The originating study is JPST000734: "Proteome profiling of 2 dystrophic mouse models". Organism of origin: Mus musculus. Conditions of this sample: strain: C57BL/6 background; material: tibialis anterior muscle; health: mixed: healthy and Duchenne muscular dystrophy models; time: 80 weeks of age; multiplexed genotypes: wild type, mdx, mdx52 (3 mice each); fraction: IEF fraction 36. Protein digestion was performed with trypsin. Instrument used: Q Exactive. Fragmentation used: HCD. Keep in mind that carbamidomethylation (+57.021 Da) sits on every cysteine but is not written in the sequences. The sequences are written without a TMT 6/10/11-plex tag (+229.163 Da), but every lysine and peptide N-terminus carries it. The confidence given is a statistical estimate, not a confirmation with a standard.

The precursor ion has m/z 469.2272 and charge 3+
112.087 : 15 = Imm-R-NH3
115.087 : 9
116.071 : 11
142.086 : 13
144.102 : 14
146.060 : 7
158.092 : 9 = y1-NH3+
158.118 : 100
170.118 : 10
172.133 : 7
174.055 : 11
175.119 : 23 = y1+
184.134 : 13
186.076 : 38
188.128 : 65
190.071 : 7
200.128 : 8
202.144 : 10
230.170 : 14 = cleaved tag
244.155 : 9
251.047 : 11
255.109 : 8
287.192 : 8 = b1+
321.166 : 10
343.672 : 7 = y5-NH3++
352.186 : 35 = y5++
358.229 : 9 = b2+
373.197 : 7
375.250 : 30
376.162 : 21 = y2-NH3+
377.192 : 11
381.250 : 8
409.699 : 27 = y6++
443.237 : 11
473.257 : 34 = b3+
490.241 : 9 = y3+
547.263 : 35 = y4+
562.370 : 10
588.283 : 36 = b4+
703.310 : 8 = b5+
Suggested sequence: GADDDRGPW[Dioxidation]R
Match confidence: 90%
PTMs: dioxidation on W9 | Molecular formula: C55[13C]4H89N18[15N]O21 | Calculated mass: 1404.6585 Da | Precursor mass error: +0.9 ppm | Intensity explained: 40% | Cleavages seen: 8 of 9 | Protein match: Eukaryotic translation initiation factor 3 subunit A (Eif3a, P23116) | Position in protein: 1102-1111 | Measured neutral mass: 1404.660 Da